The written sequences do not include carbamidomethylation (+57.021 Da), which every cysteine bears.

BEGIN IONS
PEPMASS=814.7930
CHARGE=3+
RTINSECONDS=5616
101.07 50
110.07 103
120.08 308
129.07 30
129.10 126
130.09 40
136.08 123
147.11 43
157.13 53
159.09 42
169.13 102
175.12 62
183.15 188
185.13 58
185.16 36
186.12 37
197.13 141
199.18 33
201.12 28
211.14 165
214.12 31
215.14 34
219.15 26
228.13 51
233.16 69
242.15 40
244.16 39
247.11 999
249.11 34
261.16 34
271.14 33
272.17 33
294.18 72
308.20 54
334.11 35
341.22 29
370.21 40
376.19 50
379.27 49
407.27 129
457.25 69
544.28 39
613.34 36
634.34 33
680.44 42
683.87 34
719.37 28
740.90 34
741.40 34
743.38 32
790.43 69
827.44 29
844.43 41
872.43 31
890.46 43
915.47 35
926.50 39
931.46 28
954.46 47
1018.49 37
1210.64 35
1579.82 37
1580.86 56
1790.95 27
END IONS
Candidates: {"KYAHLVDVGQVGVNVPIPVPLPM": 0.90}
Mods: none
Error: +2.7 ppm
Cleavages seen: 10 of 22
Source protein: Methylmalonate-semialdehyde/malonate-semialdehyde dehydrogenase [acylating], mitochondrial (ALDH6A1, Q02252)
Position in protein: 459-481
Species: Homo sapiens
Measured neutral mass: 2441.357 Da
Annotated peaks: 101.07 is imm Q | 110.07 is imm H | 136.08 is imm Y | 247.11 is y2 | 271.14 is GVN internal | 294.18 is PVP internal | 308.20 is PIP internal | 370.21 is VGVN internal | 407.27 is VPIP internal | 457.25 is y4 | 613.34 is b5 | 634.34 is b12++ | 683.87 is b13++ | 740.90 is b14++ | 741.40 is b14++ isotope | 790.43 is b15++ | 827.44 is b7 | 926.50 is b8 | 1210.64 is b11

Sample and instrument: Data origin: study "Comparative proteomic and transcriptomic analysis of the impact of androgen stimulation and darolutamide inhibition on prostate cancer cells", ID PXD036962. Species of origin: Homo sapiens. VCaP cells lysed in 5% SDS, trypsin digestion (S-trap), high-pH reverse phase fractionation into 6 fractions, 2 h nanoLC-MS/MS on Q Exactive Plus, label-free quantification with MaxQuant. Recorded for this sample: strain: VCaP; material: prostate cancer cell line. Digest: trypsin. Setup: Q Exactive Plus, HCD.